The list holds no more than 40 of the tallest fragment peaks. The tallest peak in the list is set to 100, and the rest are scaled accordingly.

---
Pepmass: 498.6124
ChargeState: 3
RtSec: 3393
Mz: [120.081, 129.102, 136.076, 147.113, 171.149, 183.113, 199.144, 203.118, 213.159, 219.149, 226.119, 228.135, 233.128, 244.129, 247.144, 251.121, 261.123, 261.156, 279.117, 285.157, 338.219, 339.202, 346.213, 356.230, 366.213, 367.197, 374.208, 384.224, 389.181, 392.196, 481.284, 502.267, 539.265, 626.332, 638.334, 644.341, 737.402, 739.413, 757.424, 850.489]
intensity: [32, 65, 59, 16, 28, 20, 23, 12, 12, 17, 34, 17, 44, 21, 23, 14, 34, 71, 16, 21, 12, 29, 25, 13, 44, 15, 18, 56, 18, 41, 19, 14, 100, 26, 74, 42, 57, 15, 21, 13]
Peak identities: y1+ at 147.113, y2+ at 261.156, y3+ at 392.196, y4+ at 539.265, y5+ at 638.334, y6+ at 737.402, y7+ at 850.489, b2+ at 228.135, b3+ at 285.157, b4+ at 384.224, b6+ at 644.341, b7+ at 757.424, y1-H2O+ at 129.102, y2-NH3+ at 244.129, b4-H2O+ at 366.213, b4-NH3+ at 367.197, b6-H2O+ at 626.332, b7-H2O+ at 739.413, a4+ at 356.230, int VV-CO at 171.149, int VV at 199.144, int IV at 213.159, int VF-CO at 219.149, int PY-CO at 233.128, int VF at 247.144, int FM-CO at 251.121, int PY at 261.123, int FM at 279.117, int VVF at 346.213, int PYI at 374.208, imm F at 120.081, imm Y at 136.076
Assignment: QVGVPYIVVFMNK
Match confidence: almost certain
Modifications: none | Chemical formula: C71H112N16O17S | Error: +2.8 ppm | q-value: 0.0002 | Taxon: Anaerostipes caccae

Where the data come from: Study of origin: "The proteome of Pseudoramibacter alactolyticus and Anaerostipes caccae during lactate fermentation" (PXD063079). The study's record names Anaerostipes caccae and Pseudoramibacter alactolyticus. Recorded for this sample: material: cells; time: mid-exponential phase. The digestion used trypsin. The peptide ions were fragmented by HCD; the mass spectrometer was Q Exactive.